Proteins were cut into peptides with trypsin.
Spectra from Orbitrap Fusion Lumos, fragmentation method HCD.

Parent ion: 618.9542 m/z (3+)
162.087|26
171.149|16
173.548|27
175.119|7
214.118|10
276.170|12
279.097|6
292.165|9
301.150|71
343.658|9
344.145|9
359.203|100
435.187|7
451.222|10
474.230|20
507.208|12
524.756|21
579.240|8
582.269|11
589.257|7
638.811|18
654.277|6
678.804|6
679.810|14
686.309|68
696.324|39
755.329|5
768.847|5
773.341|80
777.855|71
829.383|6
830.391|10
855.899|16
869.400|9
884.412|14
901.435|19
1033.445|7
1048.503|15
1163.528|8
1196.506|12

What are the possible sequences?
SGK(+27.99)YDLDFKSPDDPSR (very likely, 90%)

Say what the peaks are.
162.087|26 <?>
171.149|16 <?>
173.548|27 <?>
175.119|7 <y1>
214.118|10 <int(GK(+27.99))>
276.170|12 <int(FK)>
279.097|6 <int(YD)>
292.165|9 <?>
301.150|71 <b3>
343.658|9 <y6++>
344.145|9 <int(DLD)>
359.203|100 <y3>
435.187|7 <int(K(+27.99)YD)>
451.222|10 <y8++>
474.230|20 <y4>
507.208|12 <int(YDLD)>
524.756|21 <y9++>
579.240|8 <b5>
582.269|11 <y10++>
589.257|7 <y5>
638.811|18 <y11++>
654.277|6 <?>
678.804|6 <?>
679.810|14 <?>
686.309|68 <y6>
696.324|39 <y12++>
755.329|5 <y7-H2O>
768.847|5 <y13-H2O++>
773.341|80 <y7>
777.855|71 <y13++>
829.383|6 <?>
830.391|10 <?>
855.899|16 <y14++>
869.400|9 <?>
884.412|14 <y15++>
901.435|19 <y8>
1033.445|7 <?>
1048.503|15 <y9>
1163.528|8 <y10>
1196.506|12 <?>